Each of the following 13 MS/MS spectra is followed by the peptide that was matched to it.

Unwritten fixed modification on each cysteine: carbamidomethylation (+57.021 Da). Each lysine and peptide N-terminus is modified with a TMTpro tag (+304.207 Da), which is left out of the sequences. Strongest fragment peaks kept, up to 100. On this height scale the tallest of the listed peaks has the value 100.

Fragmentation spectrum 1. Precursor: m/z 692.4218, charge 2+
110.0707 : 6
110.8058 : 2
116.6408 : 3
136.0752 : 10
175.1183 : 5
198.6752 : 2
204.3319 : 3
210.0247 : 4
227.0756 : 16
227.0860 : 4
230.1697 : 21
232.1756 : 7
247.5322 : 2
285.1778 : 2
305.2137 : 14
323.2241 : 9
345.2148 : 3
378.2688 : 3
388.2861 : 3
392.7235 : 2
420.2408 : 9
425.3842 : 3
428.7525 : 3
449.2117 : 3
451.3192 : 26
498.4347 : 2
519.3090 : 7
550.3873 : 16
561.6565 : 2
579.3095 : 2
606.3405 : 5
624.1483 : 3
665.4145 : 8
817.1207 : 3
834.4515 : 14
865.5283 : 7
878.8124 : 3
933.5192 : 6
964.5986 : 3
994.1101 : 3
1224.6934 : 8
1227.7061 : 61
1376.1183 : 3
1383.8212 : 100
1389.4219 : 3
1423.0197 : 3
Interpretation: DVSLDVK (98%)
Formula: C49[13C]14H108N10[15N]4O19
Explained intensity: 27%
Ion assignments:
cleaved tag 305.2137
b(1) 420.2408
y(1) 451.3192
b(2) 519.3090
y(2) 550.3873
b(3) 606.3405
y(3) 665.4145
b(5) 834.4515
y(5) 865.5283
b(6) 933.5192
y(6) 964.5986

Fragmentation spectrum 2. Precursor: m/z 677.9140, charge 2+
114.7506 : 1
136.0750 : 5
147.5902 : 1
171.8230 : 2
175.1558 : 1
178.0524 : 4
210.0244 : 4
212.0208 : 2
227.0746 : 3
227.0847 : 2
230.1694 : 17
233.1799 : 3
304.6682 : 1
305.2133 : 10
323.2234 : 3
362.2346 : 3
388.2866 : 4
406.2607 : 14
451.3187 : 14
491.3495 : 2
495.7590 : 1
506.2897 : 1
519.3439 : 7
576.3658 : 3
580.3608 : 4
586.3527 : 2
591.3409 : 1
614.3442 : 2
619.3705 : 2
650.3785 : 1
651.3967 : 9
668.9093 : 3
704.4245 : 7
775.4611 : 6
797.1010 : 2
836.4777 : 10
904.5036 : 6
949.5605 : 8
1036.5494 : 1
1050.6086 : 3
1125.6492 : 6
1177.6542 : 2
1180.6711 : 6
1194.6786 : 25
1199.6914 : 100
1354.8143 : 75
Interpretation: TLGQAEK (99%)
Formula: C47[13C]14H105N11[15N]4O18
Explained intensity: 46%
Ion assignments:
cleaved tag 305.2133
b(1) 406.2607
y(1) 451.3187
a(2) 491.3495
b(2) 519.3439
b(3) 576.3658
y(2) 580.3608
y(3) 651.3967
precursor-H2O++ 668.9093
b(4) 704.4245
b(5) 775.4611
y(5) 836.4777
b(6) 904.5036
y(6) 949.5605
precursor 1354.8143

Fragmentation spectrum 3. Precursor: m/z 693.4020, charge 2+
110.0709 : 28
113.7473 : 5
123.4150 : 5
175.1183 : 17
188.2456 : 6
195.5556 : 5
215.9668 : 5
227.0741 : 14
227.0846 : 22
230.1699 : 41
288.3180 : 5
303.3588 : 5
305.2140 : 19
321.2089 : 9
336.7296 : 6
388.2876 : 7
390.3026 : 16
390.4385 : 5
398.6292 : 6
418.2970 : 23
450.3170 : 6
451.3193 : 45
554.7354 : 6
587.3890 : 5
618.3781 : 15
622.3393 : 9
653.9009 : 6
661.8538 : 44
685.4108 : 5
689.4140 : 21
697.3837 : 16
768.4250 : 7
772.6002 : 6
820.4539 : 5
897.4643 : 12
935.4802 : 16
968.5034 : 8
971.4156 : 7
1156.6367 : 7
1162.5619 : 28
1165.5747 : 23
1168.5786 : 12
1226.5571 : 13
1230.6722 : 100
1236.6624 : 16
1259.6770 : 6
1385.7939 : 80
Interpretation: IAEAMDK (99%)
Formula: C48[13C]14H106N10[15N]4O18S
Explained intensity: 36%
Ion assignments:
cleaved tag 305.2140
a(1) 390.3026
b(1) 418.2970
y(1) 451.3193
b(3) 618.3781
b(4) 689.4140
y(3) 697.3837
y(4) 768.4250
b(5) 820.4539
y(5) 897.4643
b(6) 935.4802
y(6) 968.5034
precursor 1385.7939

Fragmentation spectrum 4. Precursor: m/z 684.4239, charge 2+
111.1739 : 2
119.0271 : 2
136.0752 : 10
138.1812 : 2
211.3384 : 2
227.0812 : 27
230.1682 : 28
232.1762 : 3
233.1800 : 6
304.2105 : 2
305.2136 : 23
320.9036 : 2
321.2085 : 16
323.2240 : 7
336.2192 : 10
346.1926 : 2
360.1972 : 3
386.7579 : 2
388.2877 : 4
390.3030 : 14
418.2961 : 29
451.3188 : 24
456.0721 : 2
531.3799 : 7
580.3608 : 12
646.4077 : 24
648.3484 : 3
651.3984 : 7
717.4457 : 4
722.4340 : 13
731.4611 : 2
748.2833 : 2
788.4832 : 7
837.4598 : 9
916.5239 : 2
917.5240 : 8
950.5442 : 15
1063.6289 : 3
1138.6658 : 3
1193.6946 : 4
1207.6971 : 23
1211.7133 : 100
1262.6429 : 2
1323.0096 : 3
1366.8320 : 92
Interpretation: ILDAAEK (99%)
Formula: C49[13C]14H108N10[15N]4O18
Explained intensity: 35%
Ion assignments:
cleaved tag 305.2136
a(1) 390.3030
b(1) 418.2961
y(1) 451.3188
b(2) 531.3799
y(2) 580.3608
b(3) 646.4077
y(3) 651.3984
b(4) 717.4457
y(4) 722.4340
b(5) 788.4832
y(5) 837.4598
b(6) 917.5240
y(6) 950.5442

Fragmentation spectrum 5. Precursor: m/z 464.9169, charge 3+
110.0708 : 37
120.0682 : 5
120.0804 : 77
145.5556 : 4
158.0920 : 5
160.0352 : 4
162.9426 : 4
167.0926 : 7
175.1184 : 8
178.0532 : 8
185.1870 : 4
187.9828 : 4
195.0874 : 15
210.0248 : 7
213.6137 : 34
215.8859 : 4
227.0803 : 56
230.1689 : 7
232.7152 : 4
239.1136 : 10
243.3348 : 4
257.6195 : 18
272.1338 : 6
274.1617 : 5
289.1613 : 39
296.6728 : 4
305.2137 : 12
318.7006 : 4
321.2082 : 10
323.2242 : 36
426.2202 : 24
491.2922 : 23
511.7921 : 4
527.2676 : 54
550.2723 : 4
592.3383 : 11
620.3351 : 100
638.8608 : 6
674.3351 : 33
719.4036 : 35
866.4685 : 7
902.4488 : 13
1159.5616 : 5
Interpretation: WEVFTHGGR (99%)
Formula: C58[13C]7H94N16[15N]2O16
Explained intensity: 72%
Ion assignments:
Imm-H 110.0708
Imm-F 120.0804
y(1)-NH3 158.0920
HG-CO internal 167.0926
y(1) 175.1184
HG internal 195.0874
y(4)++ 213.6137
TH internal 239.1136
y(3)-NH3 272.1338
y(3) 289.1613
cleaved tag 305.2137
y(4) 426.2202
b(1) 491.2922
y(5) 527.2676
a(2) 592.3383
b(2) 620.3351
y(6) 674.3351
b(3) 719.4036
b(4) 866.4685
y(8) 902.4488

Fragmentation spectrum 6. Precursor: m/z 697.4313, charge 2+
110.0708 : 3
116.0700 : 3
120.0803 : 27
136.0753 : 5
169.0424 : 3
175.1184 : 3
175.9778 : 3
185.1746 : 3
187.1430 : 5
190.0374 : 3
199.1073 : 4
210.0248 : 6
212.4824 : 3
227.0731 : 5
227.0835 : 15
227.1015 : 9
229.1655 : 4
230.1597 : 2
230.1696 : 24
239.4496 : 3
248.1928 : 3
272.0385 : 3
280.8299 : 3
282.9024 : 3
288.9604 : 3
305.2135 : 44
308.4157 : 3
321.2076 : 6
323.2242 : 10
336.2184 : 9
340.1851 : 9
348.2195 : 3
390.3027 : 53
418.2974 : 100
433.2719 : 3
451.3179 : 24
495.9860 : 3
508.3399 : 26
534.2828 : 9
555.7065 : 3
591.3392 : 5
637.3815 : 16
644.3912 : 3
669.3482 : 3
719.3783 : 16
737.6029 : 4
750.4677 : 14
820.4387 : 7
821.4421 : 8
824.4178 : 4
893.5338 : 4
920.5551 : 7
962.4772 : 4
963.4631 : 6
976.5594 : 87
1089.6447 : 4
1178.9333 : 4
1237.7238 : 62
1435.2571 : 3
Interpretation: LPELEGK (90%)
Formula: C51[13C]14H110N10[15N]4O18
Explained intensity: 54%
Ion assignments:
PE-CO internal 199.1073
PE internal 227.1015
cleaved tag 305.2135
PEL internal 340.1851
a(1) 390.3027
b(1) 418.2974
y(1) 451.3179
y(2) 508.3399
y(3) 637.3815
b(3) 644.3912
y(4) 750.4677
y(6) 976.5594

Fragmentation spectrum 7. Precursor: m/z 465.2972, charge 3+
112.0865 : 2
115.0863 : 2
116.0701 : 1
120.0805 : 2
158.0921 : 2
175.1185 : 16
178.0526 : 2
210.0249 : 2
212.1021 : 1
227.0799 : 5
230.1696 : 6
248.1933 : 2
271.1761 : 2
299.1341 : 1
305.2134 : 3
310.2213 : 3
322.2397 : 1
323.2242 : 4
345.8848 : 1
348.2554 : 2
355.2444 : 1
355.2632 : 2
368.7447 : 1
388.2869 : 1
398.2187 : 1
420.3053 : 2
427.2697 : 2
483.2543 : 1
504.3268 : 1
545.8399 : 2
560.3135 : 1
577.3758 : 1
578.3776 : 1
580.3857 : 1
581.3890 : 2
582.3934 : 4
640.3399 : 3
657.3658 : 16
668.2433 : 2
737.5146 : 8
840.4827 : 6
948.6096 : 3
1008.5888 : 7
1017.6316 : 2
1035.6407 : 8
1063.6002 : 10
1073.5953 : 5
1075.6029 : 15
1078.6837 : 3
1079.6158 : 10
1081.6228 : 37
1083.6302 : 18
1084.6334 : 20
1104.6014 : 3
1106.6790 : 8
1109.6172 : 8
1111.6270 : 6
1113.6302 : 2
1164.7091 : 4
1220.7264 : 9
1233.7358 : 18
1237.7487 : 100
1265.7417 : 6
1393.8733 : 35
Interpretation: KPNSALR (99%)
Formula: C49[13C]14H110N14[15N]4O16
Explained intensity: 25%
Ion assignments:
Imm-R-NH3 112.0865
y(1)-NH3 158.0921
y(1) 175.1185
y(2)-NH3 271.1761
cleaved tag 305.2134
y(5) 560.3135
y(6)-NH3 640.3399
y(6) 657.3658
b(1) 737.5146
b(3) 948.6096
b(4)-H2O 1017.6316
b(4) 1035.6407
a(5) 1078.6837
b(5) 1106.6790
precursor 1393.8733

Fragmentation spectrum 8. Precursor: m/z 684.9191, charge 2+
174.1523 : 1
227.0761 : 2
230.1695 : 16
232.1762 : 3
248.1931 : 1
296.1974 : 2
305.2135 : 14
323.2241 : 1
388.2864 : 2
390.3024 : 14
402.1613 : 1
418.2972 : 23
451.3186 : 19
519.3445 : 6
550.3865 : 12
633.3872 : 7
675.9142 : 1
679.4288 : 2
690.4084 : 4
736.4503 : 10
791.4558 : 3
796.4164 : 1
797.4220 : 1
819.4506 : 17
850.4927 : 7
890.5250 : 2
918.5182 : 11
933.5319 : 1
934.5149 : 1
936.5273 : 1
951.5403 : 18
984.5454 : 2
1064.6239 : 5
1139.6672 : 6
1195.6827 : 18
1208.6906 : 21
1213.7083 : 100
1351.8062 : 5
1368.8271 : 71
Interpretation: ITNGEVK (99%)
Formula: C48[13C]14H107N11[15N]4O18
Explained intensity: 56%
Ion assignments:
cleaved tag 305.2135
a(1) 390.3024
TNGE internal 402.1613
b(1) 418.2972
y(1) 451.3186
b(2) 519.3445
y(2) 550.3865
b(3) 633.3872
precursor-H2O++ 675.9142
y(3) 679.4288
b(4) 690.4084
y(4) 736.4503
a(5) 791.4558
b(5) 819.4506
y(5) 850.4927
a(6) 890.5250
b(6) 918.5182
y(6)-H2O 933.5319
y(6)-NH3 934.5149
y(6) 951.5403
precursor 1368.8271

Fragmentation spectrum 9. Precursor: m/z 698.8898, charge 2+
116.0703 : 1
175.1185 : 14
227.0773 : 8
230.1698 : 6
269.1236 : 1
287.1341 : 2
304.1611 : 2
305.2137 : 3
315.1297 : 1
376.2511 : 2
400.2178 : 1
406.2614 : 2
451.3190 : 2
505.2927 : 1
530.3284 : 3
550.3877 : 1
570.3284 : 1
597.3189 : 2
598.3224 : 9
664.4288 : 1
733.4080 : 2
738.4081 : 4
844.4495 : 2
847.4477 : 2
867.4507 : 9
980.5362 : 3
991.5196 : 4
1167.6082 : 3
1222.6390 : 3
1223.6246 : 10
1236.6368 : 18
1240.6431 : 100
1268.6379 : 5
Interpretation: TFGQEIIER (99%)
Formula: C56[13C]7H102N14[15N]2O19
Explained intensity: 21%
Ion assignments:
y(1) 175.1185
y(2)-NH3 287.1341
y(2) 304.1611
cleaved tag 305.2137
y(3)-NH3 400.2178
b(1) 406.2614
y(4) 530.3284
b(4) 738.4081
y(7) 844.4495
b(5) 867.4507
b(6) 980.5362
y(8) 991.5196

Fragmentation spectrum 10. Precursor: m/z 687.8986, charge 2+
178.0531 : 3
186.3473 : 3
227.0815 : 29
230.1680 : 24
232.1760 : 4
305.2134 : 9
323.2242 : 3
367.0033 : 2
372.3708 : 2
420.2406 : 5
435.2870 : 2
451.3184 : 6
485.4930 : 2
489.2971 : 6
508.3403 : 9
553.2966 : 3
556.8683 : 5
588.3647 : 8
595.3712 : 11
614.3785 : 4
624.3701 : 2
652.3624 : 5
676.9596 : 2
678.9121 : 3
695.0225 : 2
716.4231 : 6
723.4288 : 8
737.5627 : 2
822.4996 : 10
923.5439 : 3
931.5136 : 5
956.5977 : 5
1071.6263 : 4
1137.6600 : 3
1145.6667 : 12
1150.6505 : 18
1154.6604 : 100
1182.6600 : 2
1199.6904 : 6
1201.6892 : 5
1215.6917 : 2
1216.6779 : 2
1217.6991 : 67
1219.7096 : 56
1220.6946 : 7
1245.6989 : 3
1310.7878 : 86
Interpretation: M[+15.9949]TVQSGK (90%)
Formula: C46[13C]14H105N11[15N]4O18S
Explained intensity: 15%
Ion assignments:
cleaved tag 305.2134
y(1) 451.3184
b(2)-CH4SO 489.2971
y(2) 508.3403
b(2) 553.2966
b(3)-CH4SO 588.3647
y(3) 595.3712
a(3) 624.3701
b(3) 652.3624
b(4)-CH4SO 716.4231
y(4) 723.4288
y(5) 822.4996
y(6) 923.5439

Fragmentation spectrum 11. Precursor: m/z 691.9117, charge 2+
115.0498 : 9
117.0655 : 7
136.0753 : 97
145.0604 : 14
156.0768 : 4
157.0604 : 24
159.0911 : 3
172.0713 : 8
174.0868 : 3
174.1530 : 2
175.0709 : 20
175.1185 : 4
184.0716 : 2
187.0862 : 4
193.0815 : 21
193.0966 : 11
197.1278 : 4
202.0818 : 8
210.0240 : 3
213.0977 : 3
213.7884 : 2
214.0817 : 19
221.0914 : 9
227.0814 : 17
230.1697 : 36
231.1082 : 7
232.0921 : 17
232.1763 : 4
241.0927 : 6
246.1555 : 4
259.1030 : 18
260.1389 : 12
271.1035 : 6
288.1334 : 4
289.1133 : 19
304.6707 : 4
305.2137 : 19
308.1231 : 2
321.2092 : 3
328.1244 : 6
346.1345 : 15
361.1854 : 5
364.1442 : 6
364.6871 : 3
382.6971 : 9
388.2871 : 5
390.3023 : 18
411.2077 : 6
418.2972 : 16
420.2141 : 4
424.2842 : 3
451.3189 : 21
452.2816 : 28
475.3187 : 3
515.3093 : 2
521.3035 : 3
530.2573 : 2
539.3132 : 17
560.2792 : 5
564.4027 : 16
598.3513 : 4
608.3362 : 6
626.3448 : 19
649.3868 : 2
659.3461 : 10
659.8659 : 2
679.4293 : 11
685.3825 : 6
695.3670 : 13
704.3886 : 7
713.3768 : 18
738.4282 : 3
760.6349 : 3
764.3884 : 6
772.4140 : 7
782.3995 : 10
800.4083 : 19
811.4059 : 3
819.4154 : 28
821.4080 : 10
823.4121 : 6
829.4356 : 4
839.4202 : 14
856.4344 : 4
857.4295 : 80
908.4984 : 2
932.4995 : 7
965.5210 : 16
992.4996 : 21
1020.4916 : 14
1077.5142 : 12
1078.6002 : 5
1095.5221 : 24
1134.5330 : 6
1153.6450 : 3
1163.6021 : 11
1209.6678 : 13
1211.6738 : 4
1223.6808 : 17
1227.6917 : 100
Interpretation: IGNDDIK (90%)
Formula: C48[13C]14H105N11[15N]4O19
Explained intensity: 14%
Ion assignments:
cleaved tag 305.2137
a(1) 390.3023
b(1) 418.2972
y(1) 451.3189
b(2) 475.3187
y(2) 564.4027
y(3) 679.4293
b(4) 704.3886
b(5) 819.4154
y(5) 908.4984
b(6) 932.4995
y(6) 965.5210

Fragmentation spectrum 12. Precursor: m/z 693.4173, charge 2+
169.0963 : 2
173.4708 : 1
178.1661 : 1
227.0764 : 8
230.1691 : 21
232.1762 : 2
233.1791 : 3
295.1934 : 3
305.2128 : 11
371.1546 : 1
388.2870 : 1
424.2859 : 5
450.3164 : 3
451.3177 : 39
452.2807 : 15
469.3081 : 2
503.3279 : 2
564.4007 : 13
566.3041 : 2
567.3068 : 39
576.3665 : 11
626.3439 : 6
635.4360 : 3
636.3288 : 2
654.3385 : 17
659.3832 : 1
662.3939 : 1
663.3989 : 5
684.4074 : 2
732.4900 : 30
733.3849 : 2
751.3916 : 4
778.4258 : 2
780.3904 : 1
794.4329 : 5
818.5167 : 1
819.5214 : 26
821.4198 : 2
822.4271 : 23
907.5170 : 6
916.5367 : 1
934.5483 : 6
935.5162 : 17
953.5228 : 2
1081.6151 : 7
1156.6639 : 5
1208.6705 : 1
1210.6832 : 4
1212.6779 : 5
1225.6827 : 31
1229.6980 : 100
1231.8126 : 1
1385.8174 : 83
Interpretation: FDSPAIK (99%)
Formula: C52[13C]14H106N10[15N]4O17
Explained intensity: 61%
Ion assignments:
PA internal 169.0963
cleaved tag 305.2128
DSPA internal 371.1546
a(1) 424.2859
y(1) 451.3177
b(1) 452.2807
y(2) 564.4007
b(2) 567.3068
a(3) 626.3439
y(3) 635.4360
b(3)-H2O 636.3288
b(3) 654.3385
precursor-H2O++ 684.4074
y(4) 732.4900
b(4)-H2O 733.3849
b(4) 751.3916
a(5) 794.4329
y(5) 819.5214
b(5) 822.4271
a(6) 907.5170
y(6)-H2O 916.5367
y(6) 934.5483
b(6) 935.5162
precursor 1385.8174

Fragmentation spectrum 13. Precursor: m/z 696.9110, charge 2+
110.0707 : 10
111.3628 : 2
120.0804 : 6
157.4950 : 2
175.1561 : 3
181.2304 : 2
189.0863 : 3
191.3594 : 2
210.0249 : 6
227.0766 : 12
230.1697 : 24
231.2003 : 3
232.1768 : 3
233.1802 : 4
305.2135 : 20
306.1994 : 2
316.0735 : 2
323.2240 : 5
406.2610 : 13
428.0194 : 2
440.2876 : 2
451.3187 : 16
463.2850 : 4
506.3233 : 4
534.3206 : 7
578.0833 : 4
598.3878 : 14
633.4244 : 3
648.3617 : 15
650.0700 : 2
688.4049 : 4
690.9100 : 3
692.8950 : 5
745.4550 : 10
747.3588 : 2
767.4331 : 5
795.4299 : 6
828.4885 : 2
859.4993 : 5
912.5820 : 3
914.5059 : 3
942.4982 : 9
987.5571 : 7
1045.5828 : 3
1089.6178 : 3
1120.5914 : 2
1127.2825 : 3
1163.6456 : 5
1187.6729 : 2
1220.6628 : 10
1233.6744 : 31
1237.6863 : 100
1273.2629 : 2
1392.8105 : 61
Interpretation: TGANFFK (99%)
Formula: C53[13C]14H103N11[15N]4O16
Explained intensity: 42%
Ion assignments:
Imm-F 120.0804
cleaved tag 305.2135
b(1) 406.2610
y(1) 451.3187
b(2) 463.2850
a(3) 506.3233
b(3) 534.3206
y(2) 598.3878
b(4) 648.3617
y(3) 745.4550
a(5) 767.4331
b(5) 795.4299
y(4) 859.4993
a(6) 914.5059
b(6) 942.4982
y(6) 987.5571
precursor 1392.8105

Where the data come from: The digesting enzyme was trypsin. The peptides were measured on Orbitrap Exploris 480. These are deconvoluted peaks, so an ion of higher charge, the precursor included, can appear at its 1+ m/z.